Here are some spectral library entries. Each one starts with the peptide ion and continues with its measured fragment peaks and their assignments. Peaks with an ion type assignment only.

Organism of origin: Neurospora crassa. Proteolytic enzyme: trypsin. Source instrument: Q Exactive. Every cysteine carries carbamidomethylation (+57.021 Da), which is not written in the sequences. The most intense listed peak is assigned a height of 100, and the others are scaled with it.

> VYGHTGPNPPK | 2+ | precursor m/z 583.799
110.072: 50 [imm(H)]
129.103: 100 [y1-18]
130.086: 14 [y1-17]
136.076: 35 [imm(Y)]
147.113: 23 [y1]
155.082: 4 [GP internal]
167.093: 10 [GH-28 internal]
195.088: 5 [GH internal]
195.114: 5 [PP internal]
226.156: 11 [y2-18]
235.145: 12 [a2]
239.114: 3 [HT internal]
244.166: 20 [y2]
341.220: 25 [y3]
415.219: 3 [y8-18^2]
534.265: 4 [y10^2]
609.337: 9 [y6]
710.382: 12 [y7]
826.388: 5 [b8]
886.448: 3 [y9-18]
904.462: 3 [y9]
Conf.: 99%